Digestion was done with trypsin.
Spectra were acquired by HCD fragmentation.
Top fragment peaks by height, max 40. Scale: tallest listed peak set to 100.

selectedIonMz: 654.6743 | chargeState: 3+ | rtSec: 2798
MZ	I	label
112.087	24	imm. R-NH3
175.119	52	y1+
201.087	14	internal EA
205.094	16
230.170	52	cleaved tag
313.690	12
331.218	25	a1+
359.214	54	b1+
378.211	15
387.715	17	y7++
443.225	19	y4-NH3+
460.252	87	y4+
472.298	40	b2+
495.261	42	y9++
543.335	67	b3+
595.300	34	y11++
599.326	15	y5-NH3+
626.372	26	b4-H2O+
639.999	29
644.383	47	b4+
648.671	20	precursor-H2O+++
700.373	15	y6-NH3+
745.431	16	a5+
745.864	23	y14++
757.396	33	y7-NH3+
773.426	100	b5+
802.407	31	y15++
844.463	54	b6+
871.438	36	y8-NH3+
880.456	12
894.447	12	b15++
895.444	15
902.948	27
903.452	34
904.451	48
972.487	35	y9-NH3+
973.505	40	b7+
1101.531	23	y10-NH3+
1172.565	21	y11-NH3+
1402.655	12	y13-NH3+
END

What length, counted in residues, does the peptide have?
Length: 16 residues.

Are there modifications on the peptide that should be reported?
Yes: a TMT 6/10/11-plex tag on the N-terminus.

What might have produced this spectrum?
(tmt)-ELATEAETNGTRPTSR (secure, 99%)

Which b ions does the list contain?
b1, b2, b3, b4, b5, b6, b7 and b15.

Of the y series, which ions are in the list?
y1, y4, y7, y9, y11, y14 and y15.

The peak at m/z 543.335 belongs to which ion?
m/z 543.335 is labelled b3+, which refers to the first 3 residues (ELA), charge 1+.